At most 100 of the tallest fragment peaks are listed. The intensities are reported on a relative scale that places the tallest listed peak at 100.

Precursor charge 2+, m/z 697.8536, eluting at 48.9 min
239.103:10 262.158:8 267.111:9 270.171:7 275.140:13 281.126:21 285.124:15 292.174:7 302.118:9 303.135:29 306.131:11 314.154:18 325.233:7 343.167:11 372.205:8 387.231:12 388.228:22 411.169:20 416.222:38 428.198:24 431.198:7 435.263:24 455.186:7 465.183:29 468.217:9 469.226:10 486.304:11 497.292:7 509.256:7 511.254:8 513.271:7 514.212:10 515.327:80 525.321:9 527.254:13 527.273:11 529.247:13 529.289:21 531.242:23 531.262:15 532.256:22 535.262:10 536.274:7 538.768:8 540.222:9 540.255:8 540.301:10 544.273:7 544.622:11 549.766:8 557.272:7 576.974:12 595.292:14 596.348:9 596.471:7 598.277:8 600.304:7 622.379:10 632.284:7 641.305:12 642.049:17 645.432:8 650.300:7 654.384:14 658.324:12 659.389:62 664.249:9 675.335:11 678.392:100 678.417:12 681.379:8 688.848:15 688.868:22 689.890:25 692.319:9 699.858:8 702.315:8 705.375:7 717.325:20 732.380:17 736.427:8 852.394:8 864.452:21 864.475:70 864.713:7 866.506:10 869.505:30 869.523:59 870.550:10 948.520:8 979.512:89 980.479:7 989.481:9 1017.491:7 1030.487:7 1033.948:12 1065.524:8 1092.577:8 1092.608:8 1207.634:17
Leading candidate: STNLDWYKGPTL
Probability correct: 99%
Elemental formula: C64H95N15O20; Monoisotopic mass: 1393.6878 Da; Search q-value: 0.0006; Order taken from the database: S1-N3, P10-L12
Marked peaks: [(678.392, "y6"), (979.512, "y8"), (515.327, "y5"), (416.222, "b4"), (303.135, "b3"), (465.183, "int. DWY"), (531.242, "b5"), (388.228, "a4"), (864.452, "y7"), (717.325, "b6"), (285.124, "b3-H2O"), (688.848, "parent-H2O++"), (595.292, "y10-NH3++"), (529.247, "int. NLDW"), (275.140, "a3"), (387.231, "y4"), (343.167, "int. NLD"), (514.212, "b5-NH3"), (1092.577, "y9"), (1065.524, "b9")]

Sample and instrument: The specimen is from Arabidopsis thaliana. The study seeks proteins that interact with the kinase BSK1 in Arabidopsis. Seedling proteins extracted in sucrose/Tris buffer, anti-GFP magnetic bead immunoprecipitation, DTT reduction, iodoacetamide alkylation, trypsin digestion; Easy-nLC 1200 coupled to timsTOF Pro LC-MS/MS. Experimental condition: material: seedlings; time: 10 days; extract: anti-GFP immunoprecipitation. The protein sample was treated with trypsin for digestion. The fragmentation method was CID, and the measurements were made on timsTOF Pro.